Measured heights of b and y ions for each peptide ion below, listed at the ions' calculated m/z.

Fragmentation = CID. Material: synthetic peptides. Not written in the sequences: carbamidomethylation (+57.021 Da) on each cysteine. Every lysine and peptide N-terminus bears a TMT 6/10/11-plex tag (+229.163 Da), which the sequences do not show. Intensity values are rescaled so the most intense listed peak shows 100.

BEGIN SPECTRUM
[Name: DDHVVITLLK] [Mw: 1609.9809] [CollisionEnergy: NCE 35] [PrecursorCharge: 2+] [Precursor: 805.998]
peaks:
345.197 Th / 22 = b1; 376.276 Th / 51 = y1;
398.214 Th / 3 = b5^2+; 454.756 Th / 1 = b6^2+;
458.326 Th / 3 = y6^2+; 460.224 Th / 100 = b2;
489.360 Th / 39 = y2; 505.279 Th / 10 = b7^2+;
561.821 Th / 3 = b8^2+; 576.389 Th / 9 = y8^2+;
597.283 Th / 42 = b3; 602.444 Th / 30 = y3;
618.363 Th / 10 = b9^2+; 696.351 Th / 67 = b4;
703.492 Th / 62 = y4; 795.420 Th / 45 = b5;
816.576 Th / 49 = y5; 908.504 Th / 44 = b6;
915.644 Th / 80 = y6; 1009.552 Th / 10 = b7;
1014.712 Th / 28 = y7; 1122.636 Th / 17 = b8;
1151.771 Th / 87 = y8; 1235.720 Th / 19 = b9;
1266.798 Th / 14 = y9
END SPECTRUM

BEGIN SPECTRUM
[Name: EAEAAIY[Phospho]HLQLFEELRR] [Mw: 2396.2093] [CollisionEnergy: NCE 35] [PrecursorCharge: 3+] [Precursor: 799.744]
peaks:
287.177 Th / 4 = y4^2+; 331.220 Th / 6 = y2;
359.213 Th / 21 = b1; 425.233 Th / 10 = y6^2+;
430.250 Th / 16 = b2; 444.304 Th / 15 = y3;
481.775 Th / 23 = y7^2+; 545.804 Th / 35 = y8^2+;
559.292 Th / 24 = b3; 573.347 Th / 45 = y4;
597.773 Th / 28 = b8^2+; 602.346 Th / 49 = y9^2+;
630.330 Th / 30 = b4; 654.315 Th / 39 = b9^2+;
670.875 Th / 35 = y10^2+; 701.367 Th / 49 = b5;
702.389 Th / 81 = y5; 718.345 Th / 100 = b10^2+;
774.887 Th / 90 = b11^2+; 792.390 Th / 9 = y11^2+;
814.451 Th / 27 = b6; 848.421 Th / 26 = b12^2+;
849.458 Th / 32 = y6; 884.451 Th / 20 = y13^2+;
912.942 Th / 42 = b13^2+; 919.969 Th / 15 = y14^2+;
962.542 Th / 16 = y7; 977.464 Th / 67 = b14^2+;
984.491 Th / 7 = y15^2+; 1020.009 Th / 14 = y16^2+;
1034.005 Th / 11 = b15^2+; 1057.480 Th / 48 = b7;
1090.600 Th / 13 = y8; 1112.056 Th / 39 = b16^2+;
1194.539 Th / 11 = b8; 1203.684 Th / 9 = y9;
1307.623 Th / 8 = b9; 1340.743 Th / 4 = y10;
1435.682 Th / 5 = b10
END SPECTRUM

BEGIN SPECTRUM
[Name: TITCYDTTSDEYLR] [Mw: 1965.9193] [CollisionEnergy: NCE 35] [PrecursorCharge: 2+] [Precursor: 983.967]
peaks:
288.203 Th / 1 = y2; 331.218 Th / 19 = b1;
444.302 Th / 27 = b2; 451.266 Th / 25 = y3;
545.350 Th / 22 = b3; 580.309 Th / 100 = y4;
695.336 Th / 7 = y5; 705.380 Th / 22 = b4;
782.368 Th / 10 = y6; 868.444 Th / 22 = b5;
883.416 Th / 10 = y7; 984.463 Th / 1 = y8;
1084.518 Th / 13 = b7; 1099.490 Th / 22 = y9;
1185.566 Th / 11 = b8; 1262.554 Th / 17 = y10;
1272.598 Th / 5 = b9; 1387.625 Th / 73 = b10;
1422.584 Th / 19 = y11; 1516.667 Th / 21 = b11;
1523.632 Th / 37 = y12; 1636.716 Th / 19 = y13;
1679.731 Th / 9 = b12; 1792.815 Th / 15 = b13
END SPECTRUM

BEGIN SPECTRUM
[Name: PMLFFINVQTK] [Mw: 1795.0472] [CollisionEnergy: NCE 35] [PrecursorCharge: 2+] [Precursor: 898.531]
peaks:
376.276 Th / 43 = y1; 458.263 Th / 39 = b2;
477.323 Th / 29 = y2; 539.827 Th / 1 = y7^2+;
571.348 Th / 52 = b3; 605.382 Th / 25 = y3;
613.361 Th / 1 = y8^2+; 669.903 Th / 8 = y9^2+;
704.450 Th / 16 = y4; 718.416 Th / 61 = b4;
735.423 Th / 12 = y10^2+; 818.493 Th / 61 = y5;
865.484 Th / 100 = b5; 931.577 Th / 32 = y6;
978.568 Th / 36 = b6; 1078.646 Th / 57 = y7;
1092.611 Th / 29 = b7; 1191.680 Th / 24 = b8;
1225.714 Th / 52 = y8; 1319.738 Th / 15 = b9;
1338.798 Th / 13 = y9; 1420.786 Th / 17 = b10;
1469.839 Th / 5 = y10
END SPECTRUM

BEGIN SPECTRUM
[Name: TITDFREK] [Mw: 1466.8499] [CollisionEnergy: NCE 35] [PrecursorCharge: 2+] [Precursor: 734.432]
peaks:
331.218 Th / 5 = b1; 376.276 Th / 11 = y1;
404.748 Th / 7 = y4^2+; 444.302 Th / 4 = b2;
505.318 Th / 4 = y2; 545.350 Th / 3 = b3;
546.798 Th / 6 = b7^2+; 569.327 Th / 2 = y7^2+;
660.377 Th / 90 = b4; 661.419 Th / 17 = y3;
807.445 Th / 6 = b5; 808.488 Th / 100 = y4;
923.515 Th / 4 = y5; 963.546 Th / 4 = b6;
1024.562 Th / 5 = y6; 1092.589 Th / 6 = b7;
1137.646 Th / 6 = y7
END SPECTRUM

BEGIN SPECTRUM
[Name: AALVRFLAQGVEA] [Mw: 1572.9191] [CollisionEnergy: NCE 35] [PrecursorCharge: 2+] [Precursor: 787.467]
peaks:
301.207 Th / 3 = b1; 372.244 Th / 3 = b2;
444.287 Th / 2 = b6^2+; 485.328 Th / 3 = b3;
500.829 Th / 2 = b7^2+; 503.246 Th / 2 = y5;
536.347 Th / 3 = b8^2+; 545.306 Th / 2 = y10^2+;
584.397 Th / 5 = b4; 600.377 Th / 10 = b9^2+;
601.848 Th / 3 = y11^2+; 628.887 Th / 100 = b10^2+;
678.422 Th / 49 = b11^2+; 687.367 Th / 10 = y7;
740.498 Th / 3 = b5; 742.943 Th / 58 = b12^2+;
887.566 Th / 3 = b6; 990.537 Th / 3 = y9;
1000.651 Th / 5 = b7; 1071.688 Th / 5 = b8;
1089.605 Th / 3 = y10; 1199.746 Th / 3 = b9;
1202.689 Th / 2 = y11; 1256.768 Th / 3 = b10;
1273.726 Th / 3 = y12; 1355.836 Th / 3 = b11
END SPECTRUM

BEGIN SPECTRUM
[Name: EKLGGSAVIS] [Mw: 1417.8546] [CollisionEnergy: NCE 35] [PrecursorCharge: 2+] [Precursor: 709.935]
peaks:
359.213 Th / 1 = b1; 472.302 Th / 1 = b5^2+;
515.818 Th / 7 = b6^2+; 551.337 Th / 41 = b7^2+;
600.871 Th / 100 = b8^2+; 657.413 Th / 74 = b9^2+;
829.555 Th / 1 = b3; 1060.656 Th / 1 = y9;
1101.667 Th / 1 = b7; 1200.735 Th / 2 = b8
END SPECTRUM

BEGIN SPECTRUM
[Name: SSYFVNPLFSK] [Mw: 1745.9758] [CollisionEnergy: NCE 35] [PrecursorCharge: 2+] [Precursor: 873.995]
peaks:
317.202 Th / 3 = b1; 376.276 Th / 34 = y1;
404.234 Th / 7 = b2; 463.308 Th / 24 = y2;
567.298 Th / 18 = b3; 610.376 Th / 26 = y3;
672.382 Th / 3 = y9^2+; 714.366 Th / 38 = b4;
723.460 Th / 6 = y4; 813.434 Th / 76 = b5;
820.513 Th / 100 = y5; 927.477 Th / 54 = b6;
934.556 Th / 55 = y6; 1024.530 Th / 4 = b7;
1033.624 Th / 22 = y7; 1137.614 Th / 14 = b8;
1180.693 Th / 16 = y8; 1284.683 Th / 11 = b9;
1343.756 Th / 11 = y9; 1371.715 Th / 13 = b10;
1430.788 Th / 9 = y10
END SPECTRUM

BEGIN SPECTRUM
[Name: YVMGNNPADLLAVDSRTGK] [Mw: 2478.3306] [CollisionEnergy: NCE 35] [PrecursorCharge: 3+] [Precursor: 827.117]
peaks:
345.727 Th / 3 = y4^2+; 376.276 Th / 14 = y1;
389.243 Th / 50 = y5^2+; 393.234 Th / 19 = b1;
433.297 Th / 11 = y2; 446.756 Th / 6 = y6^2+;
492.302 Th / 28 = b2; 531.809 Th / 3 = y8^2+;
534.345 Th / 17 = y3; 588.351 Th / 17 = y9^2+;
623.342 Th / 19 = b3; 644.893 Th / 100 = y10^2+;
680.364 Th / 14 = b4; 690.446 Th / 8 = y4;
702.406 Th / 8 = y11^2+; 737.925 Th / 8 = y12^2+;
777.478 Th / 39 = y5; 786.451 Th / 36 = y13^2+;
794.407 Th / 25 = b5; 843.473 Th / 11 = y14^2+;
892.505 Th / 14 = y6; 900.494 Th / 11 = y15^2+;
908.450 Th / 39 = b6; 929.005 Th / 33 = y16^2+;
973.504 Th / 11 = b16^2+; 991.573 Th / 11 = y7;
994.525 Th / 47 = y17^2+; 1005.503 Th / 6 = b7;
1024.028 Th / 8 = b17^2+; 1044.059 Th / 44 = y18^2+;
1052.538 Th / 6 = b18^2+; 1062.610 Th / 22 = y8;
1076.540 Th / 6 = b8; 1175.695 Th / 14 = y9;
1191.567 Th / 31 = b9; 1288.779 Th / 8 = y10;
1304.651 Th / 6 = b10; 1417.735 Th / 3 = b11;
1488.772 Th / 3 = b12; 1702.867 Th / 11 = b14
END SPECTRUM

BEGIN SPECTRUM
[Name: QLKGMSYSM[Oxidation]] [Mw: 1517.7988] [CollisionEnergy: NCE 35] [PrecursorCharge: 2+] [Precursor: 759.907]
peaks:
253.085 Th / 3 = y2; 358.229 Th / 12 = b1;
416.149 Th / 2 = y3; 443.300 Th / 5 = b4^2+;
471.313 Th / 8 = b2; 503.181 Th / 1 = y4;
508.820 Th / 20 = b5^2+; 524.754 Th / 1 = y7^2+;
552.336 Th / 35 = b6^2+; 581.296 Th / 1 = y8^2+;
634.221 Th / 45 = y5; 677.384 Th / 100 = b8^2+;
691.243 Th / 5 = y6; 828.571 Th / 11 = b3;
885.592 Th / 2 = b4; 1016.633 Th / 7 = b5;
1048.500 Th / 6 = y7; 1103.665 Th / 5 = b6;
1161.585 Th / 8 = y8; 1266.728 Th / 3 = b7
END SPECTRUM

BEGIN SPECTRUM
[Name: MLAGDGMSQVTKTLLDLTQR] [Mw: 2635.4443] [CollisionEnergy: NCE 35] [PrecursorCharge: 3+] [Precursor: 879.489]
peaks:
361.211 Th / 8 = b1; 404.225 Th / 2 = y3;
474.295 Th / 9 = b2; 517.309 Th / 42 = y4;
545.332 Th / 7 = b3; 602.353 Th / 3 = b4;
632.336 Th / 5 = y5; 658.909 Th / 3 = y9^2+;
709.432 Th / 5 = y10^2+; 717.380 Th / 37 = b5;
745.420 Th / 6 = y6; 758.967 Th / 5 = y11^2+;
774.402 Th / 9 = b6; 822.996 Th / 4 = y12^2+;
839.457 Th / 12 = b12^2+; 858.504 Th / 14 = y7;
866.512 Th / 2 = y13^2+; 889.981 Th / 8 = b13^2+;
905.442 Th / 6 = b7; 932.032 Th / 1 = y14^2+;
946.523 Th / 11 = b14^2+; 959.552 Th / 9 = y8;
960.543 Th / 58 = y15^2+; 992.474 Th / 2 = b8;
1003.065 Th / 12 = b15^2+; 1018.056 Th / 2 = y16^2+;
1046.567 Th / 13 = y17^2+; 1060.578 Th / 100 = b16^2+;
1082.086 Th / 17 = y18^2+; 1117.120 Th / 5 = b17^2+;
1120.533 Th / 4 = b9; 1138.628 Th / 17 = y19^2+;
1167.644 Th / 3 = b18^2+; 1219.601 Th / 5 = b10;
1231.674 Th / 10 = b19^2+; 1316.810 Th / 2 = y9;
1320.649 Th / 1 = b11; 1417.858 Th / 3 = y10;
1516.926 Th / 1 = y11
END SPECTRUM

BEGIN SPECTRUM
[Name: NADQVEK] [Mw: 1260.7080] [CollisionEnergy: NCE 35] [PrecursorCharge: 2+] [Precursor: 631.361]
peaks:
344.213 Th / 17 = b1; 376.276 Th / 37 = y1;
415.250 Th / 11 = b2; 505.318 Th / 23 = y2;
530.277 Th / 100 = b3; 604.387 Th / 30 = y3;
658.336 Th / 17 = b4; 732.445 Th / 78 = y4;
757.404 Th / 27 = b5; 847.472 Th / 14 = y5;
886.447 Th / 28 = b6; 918.509 Th / 15 = y6
END SPECTRUM